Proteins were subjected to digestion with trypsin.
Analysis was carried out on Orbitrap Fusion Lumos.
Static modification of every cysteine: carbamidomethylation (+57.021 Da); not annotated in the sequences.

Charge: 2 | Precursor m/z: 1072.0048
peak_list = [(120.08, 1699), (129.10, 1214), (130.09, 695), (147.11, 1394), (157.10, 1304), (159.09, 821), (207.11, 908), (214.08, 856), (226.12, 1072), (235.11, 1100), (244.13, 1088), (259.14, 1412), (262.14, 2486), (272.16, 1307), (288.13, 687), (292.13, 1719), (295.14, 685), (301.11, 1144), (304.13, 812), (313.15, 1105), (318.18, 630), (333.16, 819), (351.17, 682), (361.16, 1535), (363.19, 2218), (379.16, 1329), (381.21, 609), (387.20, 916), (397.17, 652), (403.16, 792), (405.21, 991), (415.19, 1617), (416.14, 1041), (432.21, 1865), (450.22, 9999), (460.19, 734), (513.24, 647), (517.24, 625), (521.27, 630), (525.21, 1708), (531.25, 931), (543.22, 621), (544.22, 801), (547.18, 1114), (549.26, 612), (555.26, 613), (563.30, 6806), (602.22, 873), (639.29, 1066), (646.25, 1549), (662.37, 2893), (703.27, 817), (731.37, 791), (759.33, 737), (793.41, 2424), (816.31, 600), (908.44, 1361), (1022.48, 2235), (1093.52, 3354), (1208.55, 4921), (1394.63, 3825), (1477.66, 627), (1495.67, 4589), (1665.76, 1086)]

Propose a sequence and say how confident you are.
{"VGSSFGLTWDANDMVISTDK": "confident"}

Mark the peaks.
120.08 immonium F
129.10 a(2)+
130.09 y(1)-NH3+
147.11 y(1)+
157.10 b(2)+
159.09 immonium W
207.11 internal-SF-CO
226.12 b(3)-H2O+
235.11 internal-SF
244.13 b(3)+
262.14 y(2)+
288.13 internal-TW
292.13 internal-SFG
301.11 internal-DAN
313.15 b(4)-H2O+
318.18 internal-FGL
363.19 y(3)+
379.16 internal-GSSF
405.21 internal-SFGL
416.14 internal-DAND
432.21 y(4)-H2O+
450.22 y(4)+
460.19 internal-NDMV
517.24 b(6)-H2O+
563.30 y(5)+
662.37 y(6)+
731.37 b(8)-H2O+
793.41 y(7)+
908.44 y(8)+
1022.48 y(9)+
1093.52 y(10)+
1208.55 y(11)+
1394.63 y(12)+
1477.66 y(13)-H2O+
1495.67 y(13)+

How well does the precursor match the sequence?
Calc. m/z 1072.0042, error +0.5 ppm.

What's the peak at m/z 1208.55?
m/z 1208.55 is due to y(11)+, that is, the last 11 residues (DANDMVISTDK), charge 1+.

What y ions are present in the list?
y1, y2, y3, y4, y5, y6, y7, y8, y9, y10, y11, y12 and y13.